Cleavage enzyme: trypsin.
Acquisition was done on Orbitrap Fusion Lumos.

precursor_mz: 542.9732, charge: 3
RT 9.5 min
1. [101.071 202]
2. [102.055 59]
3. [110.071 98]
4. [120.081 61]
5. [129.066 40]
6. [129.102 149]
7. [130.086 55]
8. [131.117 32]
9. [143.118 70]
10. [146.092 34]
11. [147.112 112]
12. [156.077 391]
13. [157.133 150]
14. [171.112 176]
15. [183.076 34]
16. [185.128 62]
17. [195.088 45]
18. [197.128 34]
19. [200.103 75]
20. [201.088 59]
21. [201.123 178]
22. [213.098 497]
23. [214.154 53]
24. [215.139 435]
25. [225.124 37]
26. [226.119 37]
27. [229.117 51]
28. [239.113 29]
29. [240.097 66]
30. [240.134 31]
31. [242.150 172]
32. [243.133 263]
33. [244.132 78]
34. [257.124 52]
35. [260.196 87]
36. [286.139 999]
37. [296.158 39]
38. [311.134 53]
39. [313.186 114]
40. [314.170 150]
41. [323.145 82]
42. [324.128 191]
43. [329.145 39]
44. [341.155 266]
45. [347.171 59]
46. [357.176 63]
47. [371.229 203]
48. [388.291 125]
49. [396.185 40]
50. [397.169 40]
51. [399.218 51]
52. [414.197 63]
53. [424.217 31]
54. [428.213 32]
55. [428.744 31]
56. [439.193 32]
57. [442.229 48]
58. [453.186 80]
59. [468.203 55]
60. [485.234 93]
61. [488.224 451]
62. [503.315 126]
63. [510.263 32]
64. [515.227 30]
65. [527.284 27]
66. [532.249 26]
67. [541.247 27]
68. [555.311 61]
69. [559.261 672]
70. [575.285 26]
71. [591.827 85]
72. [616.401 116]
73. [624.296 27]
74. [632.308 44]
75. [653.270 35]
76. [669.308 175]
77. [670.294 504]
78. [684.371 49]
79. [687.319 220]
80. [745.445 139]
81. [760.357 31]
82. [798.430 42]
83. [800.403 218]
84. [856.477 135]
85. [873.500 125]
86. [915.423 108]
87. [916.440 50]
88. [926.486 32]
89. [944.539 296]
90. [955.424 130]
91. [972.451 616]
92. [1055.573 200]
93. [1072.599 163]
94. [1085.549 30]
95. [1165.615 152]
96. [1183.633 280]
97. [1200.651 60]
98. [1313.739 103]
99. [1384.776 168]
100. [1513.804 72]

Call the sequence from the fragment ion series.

The precursor ion at m/z 542.9732 carries charge 3+, so its neutral mass is 1625.898 Da.

From the C-terminus, the y series, with water plus one proton (19.018) as its origin:
y1 147.112: +128.094 = K
y2 260.196: +113.084 = L/I
y3 388.291: +128.095 = K
y4 503.315: +115.024 = D
y5 616.401: +113.086 = L/I
y6 745.445: +129.044 = E
y7 873.500: +128.055 = Q
y8 944.539: +71.039 = A
y9 1072.599: +128.060 = Q
y10 1200.651: +128.052 = Q
y11 1313.739: +113.088 = L/I
y12 1384.776: +71.037 = A
What is left from the last y ion to MH+: 242.13 = a gap consistent with E + L/I, or K + N

b series (read from the N-terminus; start 1.007, a proton):
b2 243.133: +242.126 = a gap consistent with E + L/I, or K + N
b3 314.170: +71.037 = A
b5 555.311: +241.141 = a gap consistent with L/I + Q

Combined: (242.126 Da)ALQQAQELDKLK. These steps give only the mass of each gap. Mass does not tell L from I, so L stands for either.

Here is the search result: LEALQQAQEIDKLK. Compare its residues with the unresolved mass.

242.126 = LE (calculated 242.127)
The whole peptide comes to 1625.899 Da, against 1625.898 measured.

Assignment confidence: secure
Assigned peaks:
101.071  Q immonium
102.055  E immonium
129.102  y1-18
130.086  y1-17
147.112  y1
215.139  a2
225.124  b2-18
243.133  b2
260.196  y2
296.158  b3-18
311.134  internal AQE-18
313.186  internal ALQ
314.170  b3
329.145  internal AQE
388.291  y3
428.744  y7-17^2+
442.229  internal EALQ
503.315  y4
555.311  b5
591.827  y10-18^2+
616.401  y5
745.445  y6
856.477  y7-17
873.500  y7
944.539  y8
1055.573  y9-17
1072.599  y9
1183.633  y10-17
1200.651  y10
1313.739  y11
1384.776  y12